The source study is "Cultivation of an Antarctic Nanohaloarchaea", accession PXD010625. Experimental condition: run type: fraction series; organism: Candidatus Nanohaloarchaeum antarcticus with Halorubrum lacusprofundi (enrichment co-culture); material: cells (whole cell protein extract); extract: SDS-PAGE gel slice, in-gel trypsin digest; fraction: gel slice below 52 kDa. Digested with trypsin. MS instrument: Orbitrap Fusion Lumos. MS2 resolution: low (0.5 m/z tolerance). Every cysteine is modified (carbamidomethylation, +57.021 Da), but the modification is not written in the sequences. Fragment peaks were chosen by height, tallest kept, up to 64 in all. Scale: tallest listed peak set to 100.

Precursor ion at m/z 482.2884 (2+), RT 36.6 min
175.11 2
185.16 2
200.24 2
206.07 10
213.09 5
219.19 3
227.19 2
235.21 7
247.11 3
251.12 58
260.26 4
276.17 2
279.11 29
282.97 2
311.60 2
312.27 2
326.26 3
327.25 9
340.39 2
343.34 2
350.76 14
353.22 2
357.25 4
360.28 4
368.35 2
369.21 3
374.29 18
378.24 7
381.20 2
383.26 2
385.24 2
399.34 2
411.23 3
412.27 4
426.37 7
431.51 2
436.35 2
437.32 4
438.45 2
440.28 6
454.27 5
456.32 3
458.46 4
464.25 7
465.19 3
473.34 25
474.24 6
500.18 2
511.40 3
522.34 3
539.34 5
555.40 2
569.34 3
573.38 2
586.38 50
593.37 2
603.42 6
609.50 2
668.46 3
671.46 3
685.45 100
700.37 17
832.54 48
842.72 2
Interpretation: MFVLVNLK
ID confidence: 99%
Other candidates: n/a
Mods: none | Error: -0.1 ppm | Intensity explained: 60% | Bonds covered: 5 of 7 | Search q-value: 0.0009 | Neutral mass: 962.562 Da | Order not fixed by the main ion series: L4-V5, L7-K8
Ion assignments:
| m/z | ion |
|---|---|
| 251.12 | a2 |
| 260.26 | y2 |
| 279.11 | b2 |
| 357.25 | y3-NH3 |
| 360.28 | b3-H2O |
| 374.29 | y3 |
| 378.24 | b3 |
| 456.32 | y4-NH3 |
| 569.34 | y5-NH3 |
| 586.38 | y5 |
| 668.46 | y6-NH3 |
| 685.45 | y6 |
| 832.54 | y7 |